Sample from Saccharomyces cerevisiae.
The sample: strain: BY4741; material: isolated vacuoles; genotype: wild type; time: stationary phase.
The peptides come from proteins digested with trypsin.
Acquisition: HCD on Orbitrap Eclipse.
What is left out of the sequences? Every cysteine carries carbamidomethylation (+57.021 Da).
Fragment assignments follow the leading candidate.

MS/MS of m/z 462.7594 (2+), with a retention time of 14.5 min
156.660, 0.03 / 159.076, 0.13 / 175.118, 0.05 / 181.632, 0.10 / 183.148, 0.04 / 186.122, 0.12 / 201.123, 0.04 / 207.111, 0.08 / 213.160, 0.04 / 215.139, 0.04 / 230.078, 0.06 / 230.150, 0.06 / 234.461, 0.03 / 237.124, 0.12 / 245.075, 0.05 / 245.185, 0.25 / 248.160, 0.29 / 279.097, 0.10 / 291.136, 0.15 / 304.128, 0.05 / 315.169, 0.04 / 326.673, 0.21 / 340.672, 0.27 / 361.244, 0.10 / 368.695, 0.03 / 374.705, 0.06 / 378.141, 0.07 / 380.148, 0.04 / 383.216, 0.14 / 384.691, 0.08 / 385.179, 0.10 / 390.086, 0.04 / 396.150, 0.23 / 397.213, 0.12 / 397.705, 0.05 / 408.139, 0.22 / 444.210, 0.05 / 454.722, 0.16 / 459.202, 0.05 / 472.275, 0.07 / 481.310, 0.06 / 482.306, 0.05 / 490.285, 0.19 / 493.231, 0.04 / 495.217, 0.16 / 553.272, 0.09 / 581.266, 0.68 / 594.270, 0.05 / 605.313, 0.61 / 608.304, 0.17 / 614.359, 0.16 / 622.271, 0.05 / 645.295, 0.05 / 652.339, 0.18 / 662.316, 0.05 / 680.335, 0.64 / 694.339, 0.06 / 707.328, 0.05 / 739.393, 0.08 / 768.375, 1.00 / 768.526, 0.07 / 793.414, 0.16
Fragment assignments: b5 at 581.266 | b6 at 680.335 | b6++ at 340.672 | y2 at 245.185 | internal EEH at 396.150 | a6 at 652.339 | b7 at 793.414 | internal EEHV at 495.217 | b5++ at 291.136 | b7++ at 397.213 | b2 at 186.122 | a5 at 553.272 | y6 at 739.393 | internal EEH-H2O at 378.141 | y4 at 481.310 | b6-H2O at 662.316 | b4 at 444.210 | b3 at 315.169
First choice: GKEEHVLI (fairly confident, 95%)
Formula: C41H69N11O13
Mass error: -3.7 ppm
Explained intensity: 40%
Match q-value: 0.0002
Neutral mass: 923.504 Da
Specificity: one end was not made by the enzyme
Stretches of unproven order: G1-K2